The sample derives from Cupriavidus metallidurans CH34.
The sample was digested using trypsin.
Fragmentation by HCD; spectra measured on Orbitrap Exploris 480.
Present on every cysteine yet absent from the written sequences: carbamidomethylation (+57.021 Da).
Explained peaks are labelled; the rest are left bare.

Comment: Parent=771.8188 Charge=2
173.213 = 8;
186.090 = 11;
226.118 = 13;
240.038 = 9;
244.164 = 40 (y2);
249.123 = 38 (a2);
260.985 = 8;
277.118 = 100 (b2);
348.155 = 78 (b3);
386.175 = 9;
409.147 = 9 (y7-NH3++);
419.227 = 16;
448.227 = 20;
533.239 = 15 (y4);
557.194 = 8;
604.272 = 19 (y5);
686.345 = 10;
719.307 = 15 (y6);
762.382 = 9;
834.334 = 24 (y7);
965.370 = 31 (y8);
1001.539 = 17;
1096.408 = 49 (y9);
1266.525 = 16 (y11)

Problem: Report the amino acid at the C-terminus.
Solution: That is lysine (K).

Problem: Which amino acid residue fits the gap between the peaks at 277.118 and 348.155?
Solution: The peaks are 71.037 apart, matching alanine (A) with residue mass 71.037.

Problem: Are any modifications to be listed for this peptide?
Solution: Nope.

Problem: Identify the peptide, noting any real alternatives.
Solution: {"FEAVMMDDACEPK": 0.99}

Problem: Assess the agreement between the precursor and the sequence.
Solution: Using the theoretical m/z of 771.8173, one obtains an error of +1.9 ppm.

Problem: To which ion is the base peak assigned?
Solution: m/z 277.118 corresponds to b2, i.e. the first 2 residues (FE), charge 1+.

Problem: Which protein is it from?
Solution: Leucine/isoleucine/valine transporter subunit, periplasmic-binding component of ABC superfamily (livK1, Q1LKG9), residues 72 to 84.

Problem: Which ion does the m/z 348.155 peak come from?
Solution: m/z 348.155 is assigned as b3, that is, the first 3 residues (FEA), charge 1+.